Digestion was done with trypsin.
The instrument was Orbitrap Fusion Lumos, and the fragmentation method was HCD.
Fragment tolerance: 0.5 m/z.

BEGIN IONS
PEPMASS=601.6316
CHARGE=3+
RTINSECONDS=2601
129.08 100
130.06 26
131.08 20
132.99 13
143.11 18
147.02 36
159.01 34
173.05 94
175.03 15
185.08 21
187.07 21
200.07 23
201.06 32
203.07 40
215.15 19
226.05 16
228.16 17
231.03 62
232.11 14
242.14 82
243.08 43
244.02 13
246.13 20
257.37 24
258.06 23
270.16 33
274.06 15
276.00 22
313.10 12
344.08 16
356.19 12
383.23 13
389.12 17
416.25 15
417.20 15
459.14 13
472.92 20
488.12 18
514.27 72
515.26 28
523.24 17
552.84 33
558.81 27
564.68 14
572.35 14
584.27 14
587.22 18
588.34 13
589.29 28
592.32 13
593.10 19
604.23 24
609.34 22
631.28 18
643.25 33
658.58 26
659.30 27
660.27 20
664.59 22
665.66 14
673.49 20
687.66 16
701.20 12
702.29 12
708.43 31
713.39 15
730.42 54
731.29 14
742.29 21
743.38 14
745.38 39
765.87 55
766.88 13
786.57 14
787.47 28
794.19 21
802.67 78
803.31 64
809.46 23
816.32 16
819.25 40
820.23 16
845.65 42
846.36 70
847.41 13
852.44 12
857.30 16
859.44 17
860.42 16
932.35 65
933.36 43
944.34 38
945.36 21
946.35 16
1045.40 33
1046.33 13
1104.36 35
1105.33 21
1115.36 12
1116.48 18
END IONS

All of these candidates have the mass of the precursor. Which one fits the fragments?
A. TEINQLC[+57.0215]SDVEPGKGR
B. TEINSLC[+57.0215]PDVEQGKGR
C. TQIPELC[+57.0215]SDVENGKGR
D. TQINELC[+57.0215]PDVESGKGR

TEINQLC[+57.0215]SDVEPGKGR, labeled A. Series b and y, matched ions: 20 for A, 9 for B, 7 for C and 14 for D.

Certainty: 99%
Fragment ions: y5 514.27, b2 231.03, y13++ 730.42, a2 203.07, y9 944.34, y10 1104.36, y6 643.25, y10++ 552.84, y5 13C 515.26, y11++ 609.34, y9 13C 945.36, y10 13C 1105.33, y7 742.29, y9++ 472.92, y12++ 673.49, b3 344.08, y8 857.30, y1 175.03, y4 417.20, b13-H2O++ 713.39, b14++ or y14++ 786.57